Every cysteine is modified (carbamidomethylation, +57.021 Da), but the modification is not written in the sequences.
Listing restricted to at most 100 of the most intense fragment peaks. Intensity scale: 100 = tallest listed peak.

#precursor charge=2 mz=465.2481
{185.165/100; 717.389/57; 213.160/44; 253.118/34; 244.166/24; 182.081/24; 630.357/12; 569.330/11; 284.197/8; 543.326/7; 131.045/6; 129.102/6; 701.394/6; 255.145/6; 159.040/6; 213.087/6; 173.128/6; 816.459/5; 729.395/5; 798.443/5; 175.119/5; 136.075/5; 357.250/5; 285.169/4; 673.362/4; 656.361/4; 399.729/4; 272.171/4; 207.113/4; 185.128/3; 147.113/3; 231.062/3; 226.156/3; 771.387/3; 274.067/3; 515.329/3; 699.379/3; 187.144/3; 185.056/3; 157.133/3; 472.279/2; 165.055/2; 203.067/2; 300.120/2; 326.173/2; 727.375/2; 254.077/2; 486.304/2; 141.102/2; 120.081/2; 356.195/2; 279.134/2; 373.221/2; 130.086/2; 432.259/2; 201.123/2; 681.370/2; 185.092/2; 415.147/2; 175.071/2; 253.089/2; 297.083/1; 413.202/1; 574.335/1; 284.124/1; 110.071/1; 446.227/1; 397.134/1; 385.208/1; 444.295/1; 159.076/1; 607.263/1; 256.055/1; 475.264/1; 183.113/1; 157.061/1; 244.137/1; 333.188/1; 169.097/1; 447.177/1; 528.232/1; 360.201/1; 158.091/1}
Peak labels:
y1-17	158.091
y1	175.119
y8^2	399.729
y4	444.295
y5	515.329
y6	630.357
y7	701.394
y8	798.443
Peptide: MPADAVAVR
P(correct): 0.90
Lower-ranked matches: none
Modified residues: none | Monoisotopic mass: 928.4800 Da | Share of listed intensity explained: 7% | Bonds covered: 6 of 8 | From protein: Probable arabinosyltransferase B (embB, P9WNL7) | Location: 939-947 | Organism: Mycobacterium tuberculosis | Observed mass: 928.482 Da | Stretches of unproven order: V6-V8

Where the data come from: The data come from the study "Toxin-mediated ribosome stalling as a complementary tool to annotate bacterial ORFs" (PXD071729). This sample is of Mycobacterium tuberculosis H37Rv origin. The enzyme used for digestion was trypsin. Run on Orbitrap Eclipse.